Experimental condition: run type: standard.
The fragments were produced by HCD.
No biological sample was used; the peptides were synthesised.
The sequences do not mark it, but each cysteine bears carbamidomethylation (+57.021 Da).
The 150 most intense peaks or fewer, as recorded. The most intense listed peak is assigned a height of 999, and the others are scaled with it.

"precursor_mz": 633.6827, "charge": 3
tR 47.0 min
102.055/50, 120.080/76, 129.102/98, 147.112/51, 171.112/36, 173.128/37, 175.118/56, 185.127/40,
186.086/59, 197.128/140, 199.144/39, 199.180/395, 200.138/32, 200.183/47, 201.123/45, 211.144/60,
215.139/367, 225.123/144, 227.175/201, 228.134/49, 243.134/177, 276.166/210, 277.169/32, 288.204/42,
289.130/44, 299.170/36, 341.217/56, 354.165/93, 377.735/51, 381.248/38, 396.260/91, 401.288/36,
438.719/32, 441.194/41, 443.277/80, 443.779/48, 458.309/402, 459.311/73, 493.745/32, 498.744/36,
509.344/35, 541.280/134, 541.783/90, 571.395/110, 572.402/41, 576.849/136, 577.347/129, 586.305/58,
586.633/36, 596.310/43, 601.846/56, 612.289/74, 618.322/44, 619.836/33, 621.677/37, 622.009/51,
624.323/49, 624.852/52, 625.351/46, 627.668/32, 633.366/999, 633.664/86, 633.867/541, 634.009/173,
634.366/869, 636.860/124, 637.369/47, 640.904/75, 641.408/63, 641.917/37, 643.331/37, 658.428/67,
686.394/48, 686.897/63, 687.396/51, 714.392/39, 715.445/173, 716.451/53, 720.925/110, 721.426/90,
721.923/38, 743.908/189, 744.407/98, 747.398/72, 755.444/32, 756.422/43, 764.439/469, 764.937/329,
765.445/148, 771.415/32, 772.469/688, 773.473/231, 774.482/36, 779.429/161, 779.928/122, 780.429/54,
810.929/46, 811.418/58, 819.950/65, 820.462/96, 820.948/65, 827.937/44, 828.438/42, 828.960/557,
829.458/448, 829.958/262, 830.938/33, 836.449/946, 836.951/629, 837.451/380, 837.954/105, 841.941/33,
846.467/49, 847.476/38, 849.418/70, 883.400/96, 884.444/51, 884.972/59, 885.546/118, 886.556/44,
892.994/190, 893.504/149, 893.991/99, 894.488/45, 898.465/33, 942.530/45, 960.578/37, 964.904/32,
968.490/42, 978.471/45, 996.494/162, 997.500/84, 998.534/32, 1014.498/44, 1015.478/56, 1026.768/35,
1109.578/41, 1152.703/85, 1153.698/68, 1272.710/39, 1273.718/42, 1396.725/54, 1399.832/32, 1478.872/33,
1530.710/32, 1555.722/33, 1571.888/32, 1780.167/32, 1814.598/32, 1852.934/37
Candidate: ELESCKPGLLGGSLGLLR
Match confidence: confident, 99%
Theoretical neutral mass: 1898.0295 Da; Precursor mass error: -1.7 ppm; Cleavages seen: 14 of 17; Precursor neutral mass: 1898.026 Da
Annotated peaks:
a1 102.055
int(GL) 171.112
int(SL-CO) 173.128
y1 175.118
int(LL-CO) 199.180
int(LL-CO) isotope 200.183
int(SL) 201.123
a2 215.139
b2-H2O 225.123
int(LL) 227.175
int(LGG) 228.134
b2 243.134
y2 288.204
int(GLLG) 341.217
b3-H2O 354.165
y8-H2O(2+) 377.735
int(PGLL) 381.248
int(KPGL) 396.260
y3 401.288
b4-H2O 441.194
y9(2+) 443.277
y9(2+) isotope 443.779
y4 458.309
y4 isotope 459.311
b9-H2O(2+) 498.744
y5 571.395
y5 isotope 572.402
y12(2+) 576.849
y12(2+) isotope 577.347
y13(2+) 640.904
y13(2+) isotope 641.408
y6 658.428
y7 715.445
y7 isotope 716.451
y14(2+) 720.925
y14(2+) isotope 721.426
y14(2+) 2nd isotope 721.923
y8-NH3 755.444
y15(2+) 764.439
y15(2+) isotope 764.937
y15(2+) 2nd isotope 765.445
y8 772.469
y8 isotope 773.473
y8 2nd isotope 774.482
y16-H2O(2+) 819.950
y16-NH3(2+) 820.462
y16(2+) 828.960
y16(2+) isotope 829.458
y16(2+) 2nd isotope 829.958
b8-H2O 883.400
y9 885.546
y9 isotope 886.556
b9-H2O 996.494
b9-H2O isotope 997.500
b9 1014.498
b10-H2O 1109.578
y12 1152.703
y12 isotope 1153.698